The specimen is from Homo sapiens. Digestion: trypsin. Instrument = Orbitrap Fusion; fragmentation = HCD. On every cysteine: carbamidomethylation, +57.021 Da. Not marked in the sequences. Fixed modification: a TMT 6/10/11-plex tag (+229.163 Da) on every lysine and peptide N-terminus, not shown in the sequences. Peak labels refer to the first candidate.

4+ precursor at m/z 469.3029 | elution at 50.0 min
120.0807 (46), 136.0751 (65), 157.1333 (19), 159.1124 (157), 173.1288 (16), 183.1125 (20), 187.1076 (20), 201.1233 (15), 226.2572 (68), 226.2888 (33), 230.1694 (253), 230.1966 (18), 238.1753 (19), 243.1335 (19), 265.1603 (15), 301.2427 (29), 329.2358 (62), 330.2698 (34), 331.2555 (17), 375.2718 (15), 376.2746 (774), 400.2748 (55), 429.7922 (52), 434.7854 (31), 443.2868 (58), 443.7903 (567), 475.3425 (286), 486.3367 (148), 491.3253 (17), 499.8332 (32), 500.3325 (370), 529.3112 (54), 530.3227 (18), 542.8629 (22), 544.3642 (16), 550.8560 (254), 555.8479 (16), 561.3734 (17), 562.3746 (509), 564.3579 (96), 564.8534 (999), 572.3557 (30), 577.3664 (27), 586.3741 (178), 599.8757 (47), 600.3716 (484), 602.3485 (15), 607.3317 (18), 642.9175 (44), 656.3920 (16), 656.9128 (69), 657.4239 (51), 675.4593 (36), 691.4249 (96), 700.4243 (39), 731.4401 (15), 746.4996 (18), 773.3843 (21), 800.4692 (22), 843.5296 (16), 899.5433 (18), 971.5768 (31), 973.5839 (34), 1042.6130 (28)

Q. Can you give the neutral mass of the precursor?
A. The value is 1873.182 Da, the product of (m/z − 1.00728) and 4.

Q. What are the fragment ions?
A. 159.1124 internal SV-CO | 173.1288 internal LS-CO | 183.1125 internal LS-H2O | 187.1076 internal SV | 201.1233 internal LS | 230.1694 whole tag | 238.1753 y2^2 | 243.1335 internal LE | 301.2427 a1 | 329.2358 b1 | 376.2746 y1 | 400.2748 b2 | 434.7854 b4-H2O^2 | 443.7903 b4^2 | 475.3425 y2 | 491.3253 b5-H2O^2 | 500.3325 b5^2 | 529.3112 b3 | 544.3642 y3-H2O | 555.8479 b6-H2O^2 | 562.3746 y3 | 564.8534 b6^2 | 600.3716 b7^2 | 656.9128 b8^2 | 675.4593 y4 | 691.4249 b9-H2O^2 | 700.4243 b9^2 | 746.4996 y5

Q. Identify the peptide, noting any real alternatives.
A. VAEKLEALSVK
Reliability: 0.99

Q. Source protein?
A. Ran-specific GTPase-activating protein (RANBP1, P43487), residues 180 to 190.

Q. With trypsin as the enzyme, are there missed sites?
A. 1, located after K4.

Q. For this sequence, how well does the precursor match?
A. That is an error of -1.7 ppm, since the calculated m/z is 469.3037.